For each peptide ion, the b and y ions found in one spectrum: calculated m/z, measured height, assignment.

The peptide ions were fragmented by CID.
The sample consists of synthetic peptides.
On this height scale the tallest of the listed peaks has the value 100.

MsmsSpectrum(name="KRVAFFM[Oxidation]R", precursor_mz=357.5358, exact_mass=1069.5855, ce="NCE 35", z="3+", ms2=[(143.1053, 2, "b2²⁺"), (161.5808, 1, "y2²⁺"), (175.1190, 18, "y1"), (192.6395, 2, "b3²⁺"), (228.1581, 4, "b4²⁺"), (235.1150, 33, "y3²⁺"), (285.2033, 2, "b2"), (301.6923, 13, "b5²⁺"), (308.6492, 38, "y4²⁺"), (322.1544, 52, "y2"), (344.1678, 15, "y5²⁺"), (375.2265, 5, "b6²⁺"), (384.2718, 4, "b3"), (455.3089, 5, "b4"), (469.2228, 100, "y3"), (471.7525, 80, "y7²⁺"), (602.3773, 4, "b5"), (616.2912, 23, "y4"), (687.3283, 1, "y5"), (749.4457, 1, "b6"), (786.3967, 1, "y6")])

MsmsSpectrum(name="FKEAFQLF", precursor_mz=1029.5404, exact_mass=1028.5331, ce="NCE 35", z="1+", ms2=[(405.2133, 3, "b3"), (407.2289, 1, "y3"), (476.2504, 7, "b4"), (554.2973, 2, "y4"), (623.3188, 16, "b5"), (625.3344, 1, "y5"), (751.3774, 26, "b6"), (754.3770, 2, "y6"), (864.4614, 100, "b7"), (882.4720, 3, "y7")])

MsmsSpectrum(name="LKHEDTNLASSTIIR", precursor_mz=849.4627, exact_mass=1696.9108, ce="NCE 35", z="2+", ms2=[(242.1863, 1, "b2"), (288.2030, 1, "y2"), (374.2216, 1, "y7²⁺"), (379.2452, 1, "b3"), (401.2871, 1, "y3"), (419.7063, 1, "b7²⁺"), (476.2484, 1, "b8²⁺"), (502.3347, 2, "y4"), (508.2878, 3, "b4"), (511.7669, 1, "b9²⁺"), (538.3090, 1, "y10²⁺"), (555.2829, 1, "b10²⁺"), (589.3668, 4, "y5"), (623.3148, 7, "b5"), (649.3228, 1, "b12²⁺"), (660.3437, 1, "y12²⁺"), (676.3988, 11, "y6"), (724.3624, 2, "b6"), (728.8732, 100, "y13²⁺"), (747.4359, 14, "y7"), (762.4069, 1, "b14²⁺"), (792.9207, 7, "y14²⁺"), (838.4053, 2, "b7"), (860.5200, 5, "y8"), (951.4894, 5, "b8"), (974.5629, 6, "y9"), (1022.5266, 5, "b9"), (1075.6106, 16, "y10"), (1109.5586, 2, "b10"), (1190.6376, 17, "y11"), (1196.5906, 1, "b11"), (1297.6383, 1, "b12"), (1319.6802, 15, "y12"), (1410.7223, 1, "b13"), (1456.7390, 6, "y13"), (1523.8064, 2, "b14"), (1584.8340, 1, "y14")])

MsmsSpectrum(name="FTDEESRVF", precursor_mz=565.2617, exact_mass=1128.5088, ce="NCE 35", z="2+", ms2=[(166.0863, 11, "y1"), (249.1234, 28, "b2"), (265.1547, 12, "y2"), (319.1689, 1, "y5²⁺"), (364.1503, 10, "b3"), (383.6901, 1, "y6²⁺"), (421.2558, 14, "y3"), (433.1880, 27, "b7²⁺"), (441.2036, 4, "y7²⁺"), (482.7222, 61, "b8²⁺"), (491.7274, 6, "y8²⁺"), (493.1929, 15, "b4"), (508.2878, 44, "y4"), (622.2355, 12, "b5"), (637.3304, 36, "y5"), (709.2675, 5, "b6"), (766.3730, 22, "y6"), (865.3687, 37, "b7"), (881.4000, 100, "y7"), (964.4371, 58, "b8"), (982.4476, 9, "y8")])

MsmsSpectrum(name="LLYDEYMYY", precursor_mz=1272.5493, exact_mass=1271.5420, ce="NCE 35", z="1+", ms2=[(390.2387, 2, "b3"), (476.1850, 3, "y3"), (505.2657, 6, "b4"), (634.3083, 8, "b5"), (639.2483, 11, "y4"), (768.2909, 3, "y5"), (797.3716, 29, "b6"), (883.3179, 12, "y6"), (928.4121, 83, "b7"), (1046.3812, 17, "y7"), (1091.4755, 100, "b8"), (1159.4652, 1, "y8")])

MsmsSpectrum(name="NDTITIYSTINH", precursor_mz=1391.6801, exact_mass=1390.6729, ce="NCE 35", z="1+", ms2=[(484.2514, 17, "y4"), (545.2566, 3, "b5"), (571.2834, 61, "y5"), (658.3406, 33, "b6"), (734.3468, 100, "y6"), (821.4039, 35, "b7"), (847.4308, 25, "y7"), (908.4360, 7, "b8"), (948.4785, 57, "y8"), (1009.4836, 11, "b9"), (1061.5626, 19, "y9"), (1122.5677, 7, "b10"), (1162.6102, 65, "y10"), (1236.6107, 19, "b11"), (1277.6372, 10, "y11")])

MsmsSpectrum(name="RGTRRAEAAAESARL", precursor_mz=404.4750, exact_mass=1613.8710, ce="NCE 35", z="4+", ms2=[(132.1019, 1, "y1"), (157.7644, 1, "b4³⁺"), (158.0924, 1, "b3²⁺"), (209.7981, 4, "b5³⁺"), (214.1299, 1, "b2"), (233.4771, 4, "b6³⁺"), (236.1430, 1, "b4²⁺"), (276.4913, 57, "b7³⁺"), (288.1610, 5, "y5²⁺"), (288.2030, 5, "y2"), (300.1704, 18, "b8³⁺"), (314.1935, 1, "b5²⁺"), (323.6796, 48, "y6²⁺"), (323.8494, 48, "b9³⁺"), (347.5284, 64, "b10³⁺"), (349.7121, 1, "b6²⁺"), (359.1981, 15, "y7²⁺"), (359.2401, 15, "y3"), (382.2072, 1, "y11³⁺"), (390.5427, 100, "b11³⁺"), (394.7167, 1, "y8²⁺"), (419.5533, 21, "b12³⁺"), (434.2408, 2, "y12³⁺"), (443.2324, 5, "b13³⁺"), (446.2722, 68, "y4"), (449.7519, 6, "b8²⁺"), (459.2380, 1, "y9²⁺"), (467.9234, 4, "y13³⁺"), (471.2786, 5, "b4"), (485.2705, 16, "b9²⁺"), (486.9306, 3, "y14³⁺"), (520.7891, 14, "b10²⁺"), (572.8071, 1, "y11²⁺"), (575.3148, 28, "y5"), (585.3104, 6, "b11²⁺"), (627.3798, 1, "b5"), (628.8264, 3, "b12²⁺"), (646.3519, 11, "y6"), (664.3449, 1, "b13²⁺"), (698.4169, 1, "b6"), (717.3890, 5, "y7"), (742.3954, 1, "b14²⁺"), (788.4261, 7, "y8"), (827.4595, 1, "b7"), (917.4687, 1, "y9"), (988.5058, 1, "y10")])

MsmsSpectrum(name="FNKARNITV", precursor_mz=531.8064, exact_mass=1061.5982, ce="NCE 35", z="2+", ms2=[(219.1339, 14, "y2"), (262.1186, 15, "b2"), (309.1795, 1, "b5²⁺"), (332.2180, 1, "y3"), (366.2010, 2, "b6²⁺"), (390.2136, 4, "b3"), (401.2507, 29, "y7²⁺"), (422.7430, 31, "b7²⁺"), (446.2609, 1, "y4"), (458.2722, 17, "y8²⁺"), (461.2507, 5, "b4"), (473.2669, 100, "b8²⁺"), (602.3621, 11, "y5"), (617.3518, 3, "b5"), (673.3992, 41, "y6"), (731.3947, 3, "b6"), (801.4941, 20, "y7"), (844.4788, 29, "b7"), (915.5370, 1, "y8"), (945.5265, 2, "b8")])

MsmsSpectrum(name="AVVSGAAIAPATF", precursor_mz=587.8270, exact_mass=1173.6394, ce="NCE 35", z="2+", ms2=[(166.0863, 1, "y1"), (171.1128, 1, "b2"), (267.1339, 5, "y2"), (270.1812, 4, "b3"), (338.1711, 1, "y3"), (357.2133, 2, "b4"), (414.2347, 1, "b5"), (435.2238, 40, "y4"), (485.2718, 18, "b6"), (506.2609, 87, "y5"), (556.3090, 10, "b7"), (619.3450, 6, "y6"), (669.3930, 100, "b8"), (690.3821, 24, "y7"), (740.4301, 57, "b9"), (761.4192, 1, "y8"), (818.4407, 2, "y9"), (837.4828, 1, "b10"), (905.4727, 7, "y10"), (908.5200, 7, "b11"), (1004.5411, 1, "y11"), (1009.5677, 18, "b12")])

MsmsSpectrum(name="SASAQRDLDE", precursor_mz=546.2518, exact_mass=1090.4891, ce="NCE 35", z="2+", ms2=[(159.0764, 4, "b2"), (246.1084, 7, "b3"), (263.0874, 54, "y2"), (301.1562, 1, "b6²⁺"), (317.1456, 4, "b4"), (324.1534, 1, "y5²⁺"), (376.1714, 4, "y3"), (388.1827, 2, "y6²⁺"), (415.2118, 4, "b8²⁺"), (423.7012, 3, "y7²⁺"), (445.2041, 10, "b5"), (467.2173, 66, "y8²⁺"), (472.7253, 80, "b9²⁺"), (491.1984, 11, "y4"), (502.7358, 7, "y9²⁺"), (601.3052, 18, "b6"), (647.2995, 32, "y5"), (716.3322, 12, "b7"), (775.3581, 30, "y6"), (829.4163, 100, "b8"), (846.3952, 19, "y7"), (933.4272, 43, "y8"), (944.4432, 51, "b9"), (1004.4644, 1, "y9")])